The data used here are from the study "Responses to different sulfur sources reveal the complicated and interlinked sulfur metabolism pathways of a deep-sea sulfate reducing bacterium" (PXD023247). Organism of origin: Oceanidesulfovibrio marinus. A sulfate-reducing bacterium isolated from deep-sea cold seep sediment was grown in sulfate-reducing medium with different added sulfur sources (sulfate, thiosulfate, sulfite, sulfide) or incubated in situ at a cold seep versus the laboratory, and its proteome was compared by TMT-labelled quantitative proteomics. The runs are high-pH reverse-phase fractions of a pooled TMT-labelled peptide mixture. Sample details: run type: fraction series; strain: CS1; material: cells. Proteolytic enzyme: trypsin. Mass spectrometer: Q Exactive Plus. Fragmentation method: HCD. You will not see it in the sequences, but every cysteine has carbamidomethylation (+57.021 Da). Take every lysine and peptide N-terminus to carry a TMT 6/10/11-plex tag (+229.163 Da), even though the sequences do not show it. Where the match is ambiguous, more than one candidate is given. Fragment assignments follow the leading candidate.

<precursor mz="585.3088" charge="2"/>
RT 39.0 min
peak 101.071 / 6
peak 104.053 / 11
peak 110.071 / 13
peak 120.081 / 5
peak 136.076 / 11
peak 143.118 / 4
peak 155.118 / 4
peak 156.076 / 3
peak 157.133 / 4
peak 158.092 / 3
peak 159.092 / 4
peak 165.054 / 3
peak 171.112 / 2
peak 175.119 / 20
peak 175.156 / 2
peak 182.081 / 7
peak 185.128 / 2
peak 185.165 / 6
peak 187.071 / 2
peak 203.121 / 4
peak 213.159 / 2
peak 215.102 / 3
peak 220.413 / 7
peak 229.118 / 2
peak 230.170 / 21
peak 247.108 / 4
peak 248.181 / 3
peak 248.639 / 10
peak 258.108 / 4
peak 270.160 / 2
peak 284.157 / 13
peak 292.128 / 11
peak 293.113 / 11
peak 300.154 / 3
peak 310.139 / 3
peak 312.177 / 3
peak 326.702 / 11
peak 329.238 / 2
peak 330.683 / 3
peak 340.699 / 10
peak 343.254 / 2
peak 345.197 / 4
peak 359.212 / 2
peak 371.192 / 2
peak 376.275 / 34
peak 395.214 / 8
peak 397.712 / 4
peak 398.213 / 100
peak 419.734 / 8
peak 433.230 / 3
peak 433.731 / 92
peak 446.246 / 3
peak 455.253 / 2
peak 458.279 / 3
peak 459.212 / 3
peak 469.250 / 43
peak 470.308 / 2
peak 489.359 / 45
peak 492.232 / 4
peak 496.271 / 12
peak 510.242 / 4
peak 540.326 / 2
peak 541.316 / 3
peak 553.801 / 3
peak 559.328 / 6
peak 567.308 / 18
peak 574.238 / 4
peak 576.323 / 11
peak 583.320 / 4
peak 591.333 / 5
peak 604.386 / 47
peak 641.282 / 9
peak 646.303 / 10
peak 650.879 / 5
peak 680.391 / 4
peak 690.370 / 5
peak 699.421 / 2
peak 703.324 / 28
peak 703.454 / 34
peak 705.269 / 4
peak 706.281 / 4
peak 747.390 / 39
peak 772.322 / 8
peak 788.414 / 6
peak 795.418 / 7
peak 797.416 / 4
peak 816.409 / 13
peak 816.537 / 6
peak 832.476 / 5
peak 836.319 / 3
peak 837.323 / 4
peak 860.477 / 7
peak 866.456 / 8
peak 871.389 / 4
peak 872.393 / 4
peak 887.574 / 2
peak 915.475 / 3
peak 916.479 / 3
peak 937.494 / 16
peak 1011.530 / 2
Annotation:
| m/z | ion |
|---|---|
| 101.071 | imm(Q) |
| 104.053 | imm(M) |
| 136.076 | imm(Y) |
| 182.081 | y1 |
| 230.170 | whole tag |
| 292.128 | y2-18 |
| 293.113 | y2-17 |
| 310.139 | y2 |
| 329.238 | b1 |
| 458.279 | b2 |
| 541.316 | b3-18 |
| 559.328 | b3 |
| 690.370 | b4 |
| 747.390 | b5 |
| 832.476 | a6 |
| 860.477 | b6 |
Best hit: VETMGIQY
Chance of being right: 85%
Molecular formula: C49[13C]4H85N10[15N]O16S
Intensity explained: 16%
Backbone bonds with an ion: 7 of 7
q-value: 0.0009
Observed mass: 1168.603 Da
Cleavage: one end was not made by the enzyme
Residues whose order the peaks leave open: none